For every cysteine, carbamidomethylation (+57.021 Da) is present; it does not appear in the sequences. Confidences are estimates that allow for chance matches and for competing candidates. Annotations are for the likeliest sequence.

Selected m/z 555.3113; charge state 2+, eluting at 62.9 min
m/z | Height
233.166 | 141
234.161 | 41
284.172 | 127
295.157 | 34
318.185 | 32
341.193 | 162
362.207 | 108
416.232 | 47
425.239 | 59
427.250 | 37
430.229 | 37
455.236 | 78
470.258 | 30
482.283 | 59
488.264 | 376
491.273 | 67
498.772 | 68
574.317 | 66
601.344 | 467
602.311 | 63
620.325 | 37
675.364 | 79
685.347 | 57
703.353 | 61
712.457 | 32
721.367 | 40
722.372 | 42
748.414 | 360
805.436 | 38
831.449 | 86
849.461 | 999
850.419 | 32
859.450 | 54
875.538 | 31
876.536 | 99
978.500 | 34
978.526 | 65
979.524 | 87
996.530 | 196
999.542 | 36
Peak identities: 284.172 [y2], 341.193 [y3], 488.264 [y4], 601.344 [y5], 748.414 [y6], 849.461 [y7], 425.239 [y7^2], 996.530 [y8], 498.772 [y8^2], 362.207 [b3], 831.449 [y7-H2O], 416.232 [y7-H2O^2], 978.526 [y8-H2O], 233.166 [a2], 455.236 [int. IFGH]
Candidate: LFTFIFGHK, 50%; else LFTFLFGHK, 50%
Observed mass: 1108.608 Da

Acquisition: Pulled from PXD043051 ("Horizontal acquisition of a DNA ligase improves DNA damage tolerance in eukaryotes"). The analysed material came from Adineta vaga. Sample details: material: whole animal soluble protein extract. The proteins underwent trypsin digestion. The data come from timsTOF Pro.